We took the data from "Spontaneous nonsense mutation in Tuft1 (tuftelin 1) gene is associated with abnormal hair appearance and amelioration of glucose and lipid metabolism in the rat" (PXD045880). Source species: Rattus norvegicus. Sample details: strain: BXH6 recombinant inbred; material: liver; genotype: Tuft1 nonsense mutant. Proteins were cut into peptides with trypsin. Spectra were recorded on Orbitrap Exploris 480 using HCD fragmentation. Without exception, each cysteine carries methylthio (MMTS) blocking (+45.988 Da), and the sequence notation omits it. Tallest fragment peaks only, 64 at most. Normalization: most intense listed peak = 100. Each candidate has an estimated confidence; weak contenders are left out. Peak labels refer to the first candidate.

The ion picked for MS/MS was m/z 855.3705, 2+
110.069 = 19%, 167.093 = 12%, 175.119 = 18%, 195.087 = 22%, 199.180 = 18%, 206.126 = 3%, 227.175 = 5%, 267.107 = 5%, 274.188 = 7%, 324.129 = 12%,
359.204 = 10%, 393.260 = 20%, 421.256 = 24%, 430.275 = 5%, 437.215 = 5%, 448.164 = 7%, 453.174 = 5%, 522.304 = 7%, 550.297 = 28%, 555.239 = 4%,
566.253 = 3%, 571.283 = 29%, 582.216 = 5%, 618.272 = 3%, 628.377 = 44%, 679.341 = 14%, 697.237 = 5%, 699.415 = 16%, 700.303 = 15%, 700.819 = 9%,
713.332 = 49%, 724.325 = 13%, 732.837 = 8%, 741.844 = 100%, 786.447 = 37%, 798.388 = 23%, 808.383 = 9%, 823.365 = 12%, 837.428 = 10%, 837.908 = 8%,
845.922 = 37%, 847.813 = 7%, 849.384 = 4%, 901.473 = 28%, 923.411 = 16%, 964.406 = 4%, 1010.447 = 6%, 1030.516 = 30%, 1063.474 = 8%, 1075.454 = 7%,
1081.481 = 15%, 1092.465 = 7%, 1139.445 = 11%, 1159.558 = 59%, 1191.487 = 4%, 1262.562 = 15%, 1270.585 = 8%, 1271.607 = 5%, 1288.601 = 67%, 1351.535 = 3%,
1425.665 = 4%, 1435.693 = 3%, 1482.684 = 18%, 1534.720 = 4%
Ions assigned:
* 175.119 = y1
* 359.204 = y3
* 571.283 = y5
* 849.384 = y7
* 964.406 = y8
* 1092.465 = y9
* 1262.562 = y11
* 700.303 = y12²⁺
* 448.164 = b3
* 618.272 = b5
* 1139.445 = b9
* 1351.535 = b11
* 1075.454 = b9-CH4SO
* 823.365 = precursor-CH4SO²⁺
* 110.069 = imm H
Sequence: M(ox)YHGIQDYDPDSPR
Match confidence: fairly confident
Not ruled out: n/a
Modified residues: oxidation on M1; Monoisotopic mass: 1708.7151 Da; Error: +6.6 ppm; Matched intensity: 16%; Bond coverage: 8 of 13; Protein match: Phytanoyl-CoA dioxygenase, peroxisomal (Phyh, P57093); Organism: Rattus norvegicus
Apparently also in the isolation window: LIGHEEEDSAPTGVVR (2+, m/z 854.93): b2 227.175, y2 274.188, b4 421.256, y4 430.275, b5 550.297, y6 628.377, b6 679.341, y7 699.415, y8 786.447, b7 808.383, y9 901.473, b8 923.411, b9 1010.447, y10 1030.516, b10 1081.481, y11 1159.558, y12 1288.601, y13 1425.665, y14 1482.684